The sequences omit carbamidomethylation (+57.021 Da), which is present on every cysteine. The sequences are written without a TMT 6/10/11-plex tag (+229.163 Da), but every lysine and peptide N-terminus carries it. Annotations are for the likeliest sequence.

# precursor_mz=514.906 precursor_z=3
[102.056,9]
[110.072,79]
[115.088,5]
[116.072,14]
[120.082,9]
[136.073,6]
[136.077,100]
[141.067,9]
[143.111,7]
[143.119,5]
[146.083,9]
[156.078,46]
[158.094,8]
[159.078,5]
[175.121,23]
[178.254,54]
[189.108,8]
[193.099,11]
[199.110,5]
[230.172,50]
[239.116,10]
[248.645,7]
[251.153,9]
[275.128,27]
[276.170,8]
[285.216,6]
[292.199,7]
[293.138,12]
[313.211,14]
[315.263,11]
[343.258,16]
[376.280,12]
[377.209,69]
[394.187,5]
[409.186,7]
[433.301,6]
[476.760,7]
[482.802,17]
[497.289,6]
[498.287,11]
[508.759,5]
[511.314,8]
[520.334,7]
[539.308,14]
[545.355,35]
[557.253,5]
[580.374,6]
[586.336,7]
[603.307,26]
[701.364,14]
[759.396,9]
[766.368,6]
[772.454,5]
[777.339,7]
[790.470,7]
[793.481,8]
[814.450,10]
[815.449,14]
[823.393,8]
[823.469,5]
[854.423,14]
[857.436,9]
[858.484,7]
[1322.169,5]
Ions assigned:
y1	156.08
y2	293.14
y3	394.19
y4	557.25
y6	777.34
b1	377.21
b3	603.31
b4	766.37
b5	823.39
y2-H2O	275.13
b3-CH4SO	539.31
b5-CH4SO	759.40
E immonium	102.06
H immonium	110.07
Y immonium	136.08
cleaved tag	230.17
Candidate peptides: {"M(+15.99)PEYGYYTHH": 0.99}
Theoretical neutral mass: 1541.6812 Da; Intensity explained: 49%; Bonds covered: 8 of 9; Species: Desulfitobacterium hafniense; Termini: one end was not made by the enzyme; Order not fixed by the main ion series: P2-E3

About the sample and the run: The sample was sourced from Desulfitobacterium hafniense DCB-2. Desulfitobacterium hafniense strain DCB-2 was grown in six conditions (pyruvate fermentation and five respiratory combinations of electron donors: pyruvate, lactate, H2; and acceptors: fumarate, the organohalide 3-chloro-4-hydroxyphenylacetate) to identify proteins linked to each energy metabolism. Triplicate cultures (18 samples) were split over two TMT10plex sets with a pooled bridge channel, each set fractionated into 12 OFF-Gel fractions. Sample details: strain: DCB-2; material: cells; extract: OFF-Gel peptide fraction; fraction: 08. Cleaved with trypsin. These are HCD spectra acquired on Orbitrap Fusion Lumos.